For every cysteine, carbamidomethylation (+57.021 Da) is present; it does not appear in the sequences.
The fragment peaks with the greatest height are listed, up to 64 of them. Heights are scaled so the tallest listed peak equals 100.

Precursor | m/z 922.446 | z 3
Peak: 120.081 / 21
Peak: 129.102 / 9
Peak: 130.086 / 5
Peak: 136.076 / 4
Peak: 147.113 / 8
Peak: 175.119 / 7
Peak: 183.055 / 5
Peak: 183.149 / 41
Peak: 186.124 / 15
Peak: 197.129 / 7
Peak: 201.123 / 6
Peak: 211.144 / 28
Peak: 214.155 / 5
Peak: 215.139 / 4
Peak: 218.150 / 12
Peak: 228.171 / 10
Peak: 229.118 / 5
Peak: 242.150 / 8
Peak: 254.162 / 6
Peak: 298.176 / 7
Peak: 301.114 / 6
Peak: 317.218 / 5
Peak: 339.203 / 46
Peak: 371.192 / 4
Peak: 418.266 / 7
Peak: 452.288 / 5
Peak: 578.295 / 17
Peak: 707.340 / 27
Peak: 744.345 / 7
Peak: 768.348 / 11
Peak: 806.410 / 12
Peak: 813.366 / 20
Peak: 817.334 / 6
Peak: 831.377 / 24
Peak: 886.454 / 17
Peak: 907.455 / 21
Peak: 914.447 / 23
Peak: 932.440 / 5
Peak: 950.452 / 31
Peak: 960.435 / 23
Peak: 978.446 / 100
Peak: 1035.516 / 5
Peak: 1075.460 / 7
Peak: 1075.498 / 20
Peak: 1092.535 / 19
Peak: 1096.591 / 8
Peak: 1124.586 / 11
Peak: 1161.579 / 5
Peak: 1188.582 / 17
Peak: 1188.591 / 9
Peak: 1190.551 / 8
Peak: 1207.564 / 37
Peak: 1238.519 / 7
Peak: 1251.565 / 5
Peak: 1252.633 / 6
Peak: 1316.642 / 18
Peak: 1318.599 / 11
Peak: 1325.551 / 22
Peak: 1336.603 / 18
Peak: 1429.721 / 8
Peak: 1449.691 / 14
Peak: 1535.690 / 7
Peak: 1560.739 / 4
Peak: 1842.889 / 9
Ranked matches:
- RPSQM(ox)QSFPLQLEN(deam)GQTVECTVAK | 99%
Modified residues: oxidation on M5 and deamidation on N14; Matched intensity: 78%; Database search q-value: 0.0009; Precursor neutral mass: 2764.316 Da
What each peak is: 147.113 -> y_1 +K, 218.150 -> y_2 +A, 317.218 -> y_3 +V, 418.266 -> y_4 +T, 578.295 -> y_5 +C, 707.340 -> y_6 +E, 806.410 -> y_7 +V, 907.455 -> y_8 +T, 1035.516 -> y_9 +Q, 1092.535 -> y_10 +G, 1207.564 -> y_11 +N(deam), 1336.603 -> y_12 +E, 1449.691 -> y_13 +L, 254.162 -> b_2 +RP, 744.345 -> b_6, 831.377 -> b_7 +S, 978.446 -> b_8 +F, 1075.498 -> b_9 +P, 1188.582 -> b_10 +L, 1316.642 -> b_11 +Q, 1429.721 -> b_12 +L, 129.102 -> y_1-18, 130.086 -> y_1-17, 201.123 -> y_2-17, 1318.599 -> y_12-18, 813.366 -> b_7-18, 914.447 -> b_8-64, 960.435 -> b_8-18, 1124.586 -> b_10-64, 950.452 -> a_8, 183.149 -> PL-28 internal, 211.144 -> PL internal, 214.155 -> LQ-28 internal, 229.118 -> VE internal, 242.150 -> LQ internal, 301.114 -> N(deam)GQ internal, 339.203 -> PLQ internal, 371.192 -> QLE internal, 452.288 -> PLQL internal, 120.081 -> Imm-F

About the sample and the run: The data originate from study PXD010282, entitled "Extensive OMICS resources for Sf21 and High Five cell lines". The study covers Spodoptera frugiperda and Trichoplusia ni. Sample conditions: strain: Sf21; material: cells; extract: tryptic peptides, high pH reversed-phase prefractionated; method: MaxQuant Andromeda peak list, HCD FTMS. Proteins were proteolysed with trypsin. These are deconvoluted peaks, so an ion of higher charge, the precursor included, can appear at its 1+ m/z.